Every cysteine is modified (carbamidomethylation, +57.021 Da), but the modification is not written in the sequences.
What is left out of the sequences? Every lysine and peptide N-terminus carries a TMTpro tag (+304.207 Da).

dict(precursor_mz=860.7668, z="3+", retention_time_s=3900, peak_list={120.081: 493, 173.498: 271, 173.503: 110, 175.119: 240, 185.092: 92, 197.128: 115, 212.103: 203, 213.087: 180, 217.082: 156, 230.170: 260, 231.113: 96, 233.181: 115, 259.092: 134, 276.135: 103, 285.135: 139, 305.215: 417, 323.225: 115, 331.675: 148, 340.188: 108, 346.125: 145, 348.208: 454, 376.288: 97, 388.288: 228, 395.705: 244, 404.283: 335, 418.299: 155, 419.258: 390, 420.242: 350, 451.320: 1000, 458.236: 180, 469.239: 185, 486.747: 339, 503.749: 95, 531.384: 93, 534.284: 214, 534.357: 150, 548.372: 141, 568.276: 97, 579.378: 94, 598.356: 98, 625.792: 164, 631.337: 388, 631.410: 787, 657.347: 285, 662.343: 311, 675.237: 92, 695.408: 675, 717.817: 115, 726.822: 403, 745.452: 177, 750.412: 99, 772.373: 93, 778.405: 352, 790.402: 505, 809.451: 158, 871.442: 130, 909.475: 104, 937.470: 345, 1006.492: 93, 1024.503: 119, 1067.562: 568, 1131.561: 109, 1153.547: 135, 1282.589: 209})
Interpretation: DGGQQFSEEFQTLNPM[Oxidation]K - 99%
Elemental formula: C100[13C]14H176N24[15N]4O37S; Theoretical neutral mass: 2579.2823 Da; Bonds covered: 12 of 16; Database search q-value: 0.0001; Observed mass: 2579.279 Da
Assignments:
imm. F 120.08
whole tag 305.22
int(SEE) 346.13
y3²⁺ 348.21
b1 420.24
y1 451.32
b3 534.28
y2-CH4SO 534.36
y2 598.36
y3-CH4SO 631.41
b4 662.34
y3 695.41
y4-CH4SO 745.45
b5 790.40
y4 809.45
a6 909.48
b6 937.47
b7-H2O 1006.49
b7 1024.50
b8 1153.55
b9 1282.59

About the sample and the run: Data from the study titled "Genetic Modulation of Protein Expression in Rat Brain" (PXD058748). Sample from Rattus norvegicus. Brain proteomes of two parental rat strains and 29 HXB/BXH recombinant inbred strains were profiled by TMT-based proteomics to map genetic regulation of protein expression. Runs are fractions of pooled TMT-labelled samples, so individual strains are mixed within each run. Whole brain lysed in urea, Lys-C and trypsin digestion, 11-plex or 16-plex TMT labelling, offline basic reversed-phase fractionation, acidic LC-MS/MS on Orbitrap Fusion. Protease for the digest: trypsin. Precursors were fragmented using HCD; instrument: Orbitrap Fusion.